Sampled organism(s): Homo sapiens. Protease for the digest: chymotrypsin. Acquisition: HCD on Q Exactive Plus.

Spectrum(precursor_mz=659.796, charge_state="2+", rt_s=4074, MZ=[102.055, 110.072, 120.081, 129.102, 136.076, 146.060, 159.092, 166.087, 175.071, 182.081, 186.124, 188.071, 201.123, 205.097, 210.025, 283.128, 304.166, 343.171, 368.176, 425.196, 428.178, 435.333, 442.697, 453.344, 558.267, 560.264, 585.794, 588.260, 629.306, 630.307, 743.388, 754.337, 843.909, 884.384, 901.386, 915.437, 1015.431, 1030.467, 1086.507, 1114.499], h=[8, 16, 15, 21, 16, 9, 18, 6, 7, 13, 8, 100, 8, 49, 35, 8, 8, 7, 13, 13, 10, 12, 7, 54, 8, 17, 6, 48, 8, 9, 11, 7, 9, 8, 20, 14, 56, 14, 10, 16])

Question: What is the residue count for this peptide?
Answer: Residue count: 11.

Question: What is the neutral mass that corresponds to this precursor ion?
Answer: (m/z − 1.00728) × 2 = 1317.577 Da.

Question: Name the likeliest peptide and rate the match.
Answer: MVHGYPSENVW
Estimated confidence: 99%

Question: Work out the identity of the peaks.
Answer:
ion	m/z
immonium E	102.055
immonium H	110.072
immonium Y	136.076
immonium W	159.092
y(1)	205.097
y(2)	304.166
b(3)	368.176
b(4)	425.196
int(PSEN)	428.178
a(5)	560.264
b(5)	588.260
b(7)-H2O	754.337
b(8)	901.386
b(9)	1015.431
a(10)	1086.507
b(10)	1114.499

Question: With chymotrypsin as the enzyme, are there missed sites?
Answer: No.

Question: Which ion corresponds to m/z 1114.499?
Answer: The signal at m/z 1114.499 corresponds to b(10), namely the first 10 residues (MVHGYPSENV), charge 1+.

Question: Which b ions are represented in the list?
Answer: b3, b4, b5, b8, b9 and b10.